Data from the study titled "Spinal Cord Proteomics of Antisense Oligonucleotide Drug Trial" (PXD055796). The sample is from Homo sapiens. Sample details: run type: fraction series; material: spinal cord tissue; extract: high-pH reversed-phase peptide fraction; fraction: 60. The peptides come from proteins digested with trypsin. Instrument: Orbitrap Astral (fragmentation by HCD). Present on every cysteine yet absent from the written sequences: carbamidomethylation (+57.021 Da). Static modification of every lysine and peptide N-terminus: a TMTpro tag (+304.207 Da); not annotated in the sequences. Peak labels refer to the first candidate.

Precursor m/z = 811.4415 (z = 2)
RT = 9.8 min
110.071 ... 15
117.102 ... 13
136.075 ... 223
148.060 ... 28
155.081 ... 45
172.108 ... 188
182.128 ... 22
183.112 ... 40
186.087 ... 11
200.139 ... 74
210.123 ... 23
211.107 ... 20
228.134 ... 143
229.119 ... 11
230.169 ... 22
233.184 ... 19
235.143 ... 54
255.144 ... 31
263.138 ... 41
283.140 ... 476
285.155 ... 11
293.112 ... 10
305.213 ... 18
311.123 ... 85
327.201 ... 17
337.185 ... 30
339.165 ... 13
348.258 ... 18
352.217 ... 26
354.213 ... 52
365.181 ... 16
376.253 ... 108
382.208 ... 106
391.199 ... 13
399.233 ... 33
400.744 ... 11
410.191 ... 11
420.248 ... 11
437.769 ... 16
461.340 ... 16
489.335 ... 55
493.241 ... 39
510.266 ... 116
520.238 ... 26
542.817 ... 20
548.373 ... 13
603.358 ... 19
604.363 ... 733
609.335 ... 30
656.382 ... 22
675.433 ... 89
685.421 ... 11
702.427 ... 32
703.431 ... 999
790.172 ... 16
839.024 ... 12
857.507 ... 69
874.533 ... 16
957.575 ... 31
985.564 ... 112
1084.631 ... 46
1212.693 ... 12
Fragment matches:
136.08  imm. Y
148.06  y1
155.08  internal PG
186.09  internal GQ
200.14  internal QV-28
228.13  internal QV
229.12  internal ID
235.14  internal VY-28
263.14  internal VY
283.14  internal PGQ
285.16  internal GQV
293.11  y2-18
305.21  whole tag
311.12  y2
327.20  internal VQV
348.26  a1
376.25  b1
382.21  internal VPGQ
391.20  internal QVY
410.19  y3
461.34  a2
489.34  b2
510.27  internal PGQVQ
520.24  y4-18
604.36  b3
609.34  internal PGQVQV
675.43  a4
685.42  b4-18
703.43  b4
857.51  b6
957.58  a7
985.56  b7
1084.63  b8
1212.69  b9
Hits:
1. AIDVPGQVQVYE, 0.99
Modified residues: only the fixed ones
Molecular formula: C67[13C]7H117N15[15N]2O23
Precursor error: +0.0 ppm
Neutral mass: 1620.868 Da
Specificity: one end was not made by the enzyme